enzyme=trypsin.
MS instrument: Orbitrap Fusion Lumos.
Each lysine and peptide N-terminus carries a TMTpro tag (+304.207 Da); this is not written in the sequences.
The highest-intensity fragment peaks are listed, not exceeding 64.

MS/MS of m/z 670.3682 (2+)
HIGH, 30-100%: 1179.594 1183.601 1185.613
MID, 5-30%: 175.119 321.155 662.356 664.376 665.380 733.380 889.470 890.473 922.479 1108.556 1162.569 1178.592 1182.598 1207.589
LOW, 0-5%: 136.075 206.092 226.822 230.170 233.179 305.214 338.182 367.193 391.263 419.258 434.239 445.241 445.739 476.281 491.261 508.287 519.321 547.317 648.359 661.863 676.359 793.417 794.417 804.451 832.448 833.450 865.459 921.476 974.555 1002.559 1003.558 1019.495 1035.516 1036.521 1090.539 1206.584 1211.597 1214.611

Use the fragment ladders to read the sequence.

The precursor sits at m/z 670.3682 with charge 2+, so the neutral mass is 1338.722 Da.

The y-ion series, read from the C-terminus, with a start of 19.018 (water plus a proton):
y1 175.119: +156.101 = R
y2 338.182: +163.063 = Y
y4 508.287: +170.105 = a gap that could be A + V, or G + L/I
y? 664.376: +156.089 = a gap that could be R, or G + V
y? 793.417: +129.041 = E
y? 921.476: +128.059 = a gap that could be Q, or A + G
Intact peptide (MH+) less the final y ion: 418.25 = N with the terminal +304.21

b-ion series, N-terminus onward, starting at 1.007 (a proton):
b1 419.258: +418.251 = N with the terminal +304.21
b2 476.281: +57.023 = G
b3 547.317: +71.036 = A
b4 676.359: +129.042 = E
b5 733.380: +57.021 = G
b6 832.448: +99.068 = V
b7 889.470: +57.022 = G
b8 1002.559: +113.089 = L/I
End of the b ladder to MH+ - H2O: 319.16 = a gap that could be R + Y

Spectrum assigned to NGAEGVGLYR (calc. 1338.722 Da). Telling L from I takes more than these masses.

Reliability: confident, 99%
Peaks accounted for: 175.119 [y1] | 664.376 [y6] | 890.473 [b7 iso1] | 889.470 [b7] | 733.380 [b5] | 321.155 [y2-NH3] | 676.359 [b4] | 661.863 [prec-NH3++] | 419.258 [b1] | 547.317 [b3] | 136.075 [imm(Y)] | 921.476 [y9] | 832.448 [b6] | 1002.559 [b8] | 508.287 [y4] | 338.182 [y2] | 476.281 [b2] | 491.261 [y4-NH3] | 305.214 [whole tag] | 648.359 [a4] | 434.239 [y3-NH3] | 519.321 [a3] | 804.451 [a6] | 793.417 [y7] | 391.263 [a1] | 974.555 [a8]